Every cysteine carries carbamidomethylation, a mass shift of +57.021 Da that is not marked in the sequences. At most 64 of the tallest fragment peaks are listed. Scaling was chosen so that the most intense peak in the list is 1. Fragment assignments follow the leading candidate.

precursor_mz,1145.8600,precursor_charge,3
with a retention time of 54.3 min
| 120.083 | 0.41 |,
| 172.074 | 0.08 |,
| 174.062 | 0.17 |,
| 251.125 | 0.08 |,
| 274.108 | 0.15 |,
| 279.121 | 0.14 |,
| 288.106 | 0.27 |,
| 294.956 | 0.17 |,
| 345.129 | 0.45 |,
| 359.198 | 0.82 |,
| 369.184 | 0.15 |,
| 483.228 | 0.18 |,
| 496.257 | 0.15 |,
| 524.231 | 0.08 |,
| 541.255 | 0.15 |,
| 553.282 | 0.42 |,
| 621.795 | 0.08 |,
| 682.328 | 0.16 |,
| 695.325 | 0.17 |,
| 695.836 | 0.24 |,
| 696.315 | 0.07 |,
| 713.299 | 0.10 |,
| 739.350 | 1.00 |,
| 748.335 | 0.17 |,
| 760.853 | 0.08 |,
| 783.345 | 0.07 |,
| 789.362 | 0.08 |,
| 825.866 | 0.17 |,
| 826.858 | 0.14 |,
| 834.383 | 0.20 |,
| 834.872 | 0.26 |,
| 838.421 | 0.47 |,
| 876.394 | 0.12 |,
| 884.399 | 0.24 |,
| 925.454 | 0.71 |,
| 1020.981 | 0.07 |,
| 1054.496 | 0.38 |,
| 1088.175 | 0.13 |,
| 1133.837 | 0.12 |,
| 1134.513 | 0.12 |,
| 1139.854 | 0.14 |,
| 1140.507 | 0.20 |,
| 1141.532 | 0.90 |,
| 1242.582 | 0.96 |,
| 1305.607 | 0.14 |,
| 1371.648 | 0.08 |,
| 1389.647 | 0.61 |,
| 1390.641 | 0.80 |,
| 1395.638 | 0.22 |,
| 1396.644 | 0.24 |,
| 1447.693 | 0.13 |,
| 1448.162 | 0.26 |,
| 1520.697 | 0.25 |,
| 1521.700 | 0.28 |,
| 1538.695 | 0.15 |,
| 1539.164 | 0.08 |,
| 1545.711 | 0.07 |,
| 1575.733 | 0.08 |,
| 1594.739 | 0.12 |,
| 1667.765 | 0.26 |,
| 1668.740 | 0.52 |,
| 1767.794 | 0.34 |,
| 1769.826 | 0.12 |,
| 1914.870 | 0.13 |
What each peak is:
359.198  y3+
496.257  y4+
553.282  y5+
682.328  y6+
739.350  y7+
838.421  y8+
925.454  y9+
1054.496  y10+
1141.532  y11+
1242.582  y12+
621.795  y12++
1389.647  y13+
695.325  y13++
1371.648  y13-H2O+
1667.765  b15-H2O+
834.383  b15-H2O++
172.074  NG internal
120.083  F immonium
1390.641  y13+ isotope
Best hit: (ac)-NGQLNGFHEAFIEEGTFLFTSESVGEGHPDK (prob. 0.90)
Modified residues: acetylation on the N-terminus | Elemental formula: C153H219N39O52 | Calculated mass: 3434.5691 Da | Mass error: -3.2 ppm | Intensity explained: 53% | Cleavages seen: 11 of 30 | Precursor neutral mass: 3434.558 Da

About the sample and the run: This one is from Homo sapiens. Enzyme: trypsin. The fragments were produced by HCD.